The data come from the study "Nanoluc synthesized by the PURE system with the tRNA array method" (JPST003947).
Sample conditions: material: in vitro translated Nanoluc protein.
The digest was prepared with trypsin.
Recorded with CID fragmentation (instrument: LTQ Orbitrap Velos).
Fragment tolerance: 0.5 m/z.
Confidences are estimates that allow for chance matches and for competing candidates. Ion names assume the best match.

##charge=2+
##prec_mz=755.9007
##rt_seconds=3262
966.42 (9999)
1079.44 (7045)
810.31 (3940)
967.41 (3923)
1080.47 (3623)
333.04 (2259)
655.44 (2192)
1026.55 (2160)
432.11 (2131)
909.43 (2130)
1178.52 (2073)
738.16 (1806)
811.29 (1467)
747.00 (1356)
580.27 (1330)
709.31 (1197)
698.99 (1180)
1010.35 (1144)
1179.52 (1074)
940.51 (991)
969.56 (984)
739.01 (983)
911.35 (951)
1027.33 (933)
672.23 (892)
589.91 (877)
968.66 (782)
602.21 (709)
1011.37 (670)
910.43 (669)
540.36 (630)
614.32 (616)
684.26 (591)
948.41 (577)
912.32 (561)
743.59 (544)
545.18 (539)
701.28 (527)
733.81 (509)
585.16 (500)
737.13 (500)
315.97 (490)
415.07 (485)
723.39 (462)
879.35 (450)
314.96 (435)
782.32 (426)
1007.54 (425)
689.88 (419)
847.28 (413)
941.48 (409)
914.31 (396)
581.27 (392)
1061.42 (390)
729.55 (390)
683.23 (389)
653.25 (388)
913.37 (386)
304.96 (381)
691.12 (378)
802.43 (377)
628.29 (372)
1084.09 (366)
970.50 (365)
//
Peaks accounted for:
| m/z | ion |
|---|---|
| 580.27 | y5 |
| 709.31 | y6 |
| 810.31 | y7 |
| 909.43 | y8 |
| 966.42 | y9 |
| 1079.44 | y10 |
| 540.36 | y10(2+) |
| 1178.52 | y11 |
| 589.91 | y11(2+) |
| 655.44 | y12(2+) |
| 698.99 | y13(2+) |
| 333.04 | b3 |
| 432.11 | b4 |
| 545.18 | b5 |
| 602.21 | b6 |
| 701.28 | b7 |
| 802.43 | b8 |
| 948.41 | y9-H2O |
| 314.96 | b3-H2O |
| 315.97 | b3-NH3 |
| 415.07 | b4-NH3 |
| 585.16 | b6-NH3 |
| 684.26 | b7-NH3 |
| 914.31 | b9-NH3 |
| 304.96 | a3 |
| 747.00 | parent-H2O(2+) |
| 581.27 | y5 isotope |
| 811.29 | y7 isotope |
| 910.43 | y8 isotope |
| 967.41 | y9 isotope |
| 1080.47 | y10 isotope |
| 1179.52 | y11 isotope |
Best hit: NSMVIGVTEGFTKK [almost certain]
Mods: none
Formula: C66H111N17O21S
Theoretical neutral mass: 1509.7861 Da
Matched intensity: 72%
Cleavage: one end was not made by the enzyme
Residues the ladder does not order: G10-K14